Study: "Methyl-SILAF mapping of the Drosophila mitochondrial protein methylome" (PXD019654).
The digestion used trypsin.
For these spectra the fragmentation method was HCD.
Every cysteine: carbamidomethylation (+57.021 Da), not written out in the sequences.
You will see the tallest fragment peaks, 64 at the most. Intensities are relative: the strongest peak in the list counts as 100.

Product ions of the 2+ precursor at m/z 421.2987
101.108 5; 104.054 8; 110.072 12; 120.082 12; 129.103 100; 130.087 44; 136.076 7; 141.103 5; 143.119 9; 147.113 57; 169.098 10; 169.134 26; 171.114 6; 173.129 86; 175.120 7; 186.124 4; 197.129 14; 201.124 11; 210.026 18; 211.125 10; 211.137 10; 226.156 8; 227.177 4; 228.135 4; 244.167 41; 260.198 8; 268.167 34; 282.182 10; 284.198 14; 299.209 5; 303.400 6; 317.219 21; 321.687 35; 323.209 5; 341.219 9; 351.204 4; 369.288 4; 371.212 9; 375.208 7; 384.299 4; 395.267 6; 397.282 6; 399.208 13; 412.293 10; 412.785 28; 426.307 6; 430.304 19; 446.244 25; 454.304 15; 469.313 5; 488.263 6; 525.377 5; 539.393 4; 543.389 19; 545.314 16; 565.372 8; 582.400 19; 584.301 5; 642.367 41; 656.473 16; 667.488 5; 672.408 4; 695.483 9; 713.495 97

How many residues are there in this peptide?
8 residues long.

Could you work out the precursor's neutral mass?
Evaluating 2 × (m/z − 1.00728) gives 840.583 Da.

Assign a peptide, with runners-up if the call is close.
1. KGIILGIK - 0.99

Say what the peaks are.
101.108  a1
129.103  y1-18
130.087  y1-17
147.113  y1
169.098  b2-17
186.124  b2
260.198  y2
282.182  b3-17
284.198  int GII
299.209  b3
317.219  y3
384.299  a4
395.267  b4-17
397.282  int GIIL
412.293  b4
412.785  precursor-17(2+)
430.304  y4
525.377  b5
543.389  y5
565.372  b6-17
582.400  b6
656.473  y6
667.488  a7
695.483  b7
713.495  y7

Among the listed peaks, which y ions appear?
y1, y2, y3, y4, y5, y6 and y7.

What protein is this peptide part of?
Fructose-bisphosphate aldolase (Ald1, P07764), residues 101 to 108 (shared; other genes: 3).

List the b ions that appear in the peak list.
b2, b3, b4, b5, b6 and b7.

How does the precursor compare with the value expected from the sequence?
m/z (calc) = 421.2971; error = +3.8 ppm.